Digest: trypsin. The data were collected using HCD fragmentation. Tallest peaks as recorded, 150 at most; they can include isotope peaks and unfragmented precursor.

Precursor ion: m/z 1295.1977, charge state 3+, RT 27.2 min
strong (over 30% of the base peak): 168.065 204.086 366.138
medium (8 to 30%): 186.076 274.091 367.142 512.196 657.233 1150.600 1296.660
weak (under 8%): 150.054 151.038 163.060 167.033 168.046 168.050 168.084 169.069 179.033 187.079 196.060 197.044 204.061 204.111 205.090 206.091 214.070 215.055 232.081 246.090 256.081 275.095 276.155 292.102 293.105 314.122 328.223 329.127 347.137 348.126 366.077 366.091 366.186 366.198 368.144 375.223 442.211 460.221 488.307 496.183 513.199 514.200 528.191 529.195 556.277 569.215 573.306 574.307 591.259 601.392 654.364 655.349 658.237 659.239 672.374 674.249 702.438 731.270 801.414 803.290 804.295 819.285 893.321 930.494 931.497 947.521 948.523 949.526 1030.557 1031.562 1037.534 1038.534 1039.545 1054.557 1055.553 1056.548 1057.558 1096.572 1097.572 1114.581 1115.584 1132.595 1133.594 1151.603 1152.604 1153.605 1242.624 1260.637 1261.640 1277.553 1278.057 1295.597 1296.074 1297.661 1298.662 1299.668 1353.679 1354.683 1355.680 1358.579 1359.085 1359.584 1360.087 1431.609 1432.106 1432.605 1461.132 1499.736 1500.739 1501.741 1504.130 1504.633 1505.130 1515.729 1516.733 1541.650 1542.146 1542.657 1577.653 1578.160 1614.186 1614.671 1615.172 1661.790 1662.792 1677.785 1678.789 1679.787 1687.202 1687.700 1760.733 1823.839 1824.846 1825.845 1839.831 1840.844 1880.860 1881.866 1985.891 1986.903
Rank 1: NMTLLVEK with an N-glycan of about 2936 Da, composition not settled
Estimated probability: 0.90
Other candidates: none found
Measured neutral mass: 3882.571 Da
Ion assignments: 168.07 HexNAc-2H2O oxonium, 169.07 HexNAc-2H2O oxonium M+1, 186.08 HexNAc-H2O oxonium, 187.08 HexNAc-H2O oxonium M+1, 204.09 HexNAc oxonium, 205.09 HexNAc oxonium M+1, 206.09 HexNAc oxonium M+2, 274.09 NeuAc-H2O oxonium, 275.10 NeuAc-H2O oxonium M+1, 292.10 NeuAc oxonium, 293.11 NeuAc oxonium M+1, 328.22 internal TLL, 366.14 HexHexNAc oxonium, 367.14 HexHexNAc oxonium M+1, 368.14 HexHexNAc oxonium M+2, 442.21 b4-H2O, 488.31 y4, 512.20 HexHexNAcFuc oxonium, 513.20 HexHexNAcFuc oxonium M+1, 514.20 HexHexNAcFuc oxonium M+2, 528.19 Hex2HexNAc oxonium, 529.20 Hex2HexNAc oxonium M+1, 573.31 b5, 574.31 b5 M+1, 657.23 HexHexNAcNeuAc oxonium, 658.24 HexHexNAcNeuAc oxonium M+1, 659.24 HexHexNAcNeuAc oxonium M+2, 947.52 Y0, 948.52 Y0 M+1, 949.53 Y0 M+2, 1150.60 Y1, 1151.60 Y1 M+1, 1152.60 Y1 M+2, 1153.61 Y1 M+3, 1353.68 Y2, 1354.68 Y2 M+1, 1355.68 Y2 M+2, 1499.74 Y2+Fuc, 1500.74 Y2+Fuc M+1, 1501.74 Y2+Fuc M+2, 1677.79 Y4, 1678.79 Y4 M+1, 1679.79 Y4 M+2